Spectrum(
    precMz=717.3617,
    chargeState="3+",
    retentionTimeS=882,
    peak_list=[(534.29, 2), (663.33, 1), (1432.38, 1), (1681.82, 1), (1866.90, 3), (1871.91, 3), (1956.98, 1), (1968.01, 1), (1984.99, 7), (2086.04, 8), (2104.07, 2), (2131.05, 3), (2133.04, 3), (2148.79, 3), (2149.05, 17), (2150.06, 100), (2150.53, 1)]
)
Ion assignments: 534.29 -> b10^2 | 1681.82 -> y14 | 1866.90 -> y16 | 1871.91 -> b17 | 1956.98 -> a18 | 1968.01 -> b18-NH3 | 1984.99 -> b18 | 2150.06 -> prec
Candidate: SPVGKEDRVVSPEKTM[Oxidation]DIF
Certainty: highly likely
Elemental formula: C93H152N24O32S
Precursor error: -4.3 ppm
Share of listed intensity explained: 75%
Backbone bonds with an ion: 5 of 18
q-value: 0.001
Species: Rattus norvegicus
Precursor neutral mass: 2149.063 Da
Residues the ladder does not order: S1-V3, G4-K5, E6-V10, S11-D17

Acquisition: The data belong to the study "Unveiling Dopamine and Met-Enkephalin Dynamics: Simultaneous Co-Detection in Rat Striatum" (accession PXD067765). Sample source (organism): Rattus norvegicus. Recorded for this sample: material: striatal slice releasate; extract: C18 microbead capture. Enzyme: none (no digestion step). MS/MS acquired on timsTOF Pro 2.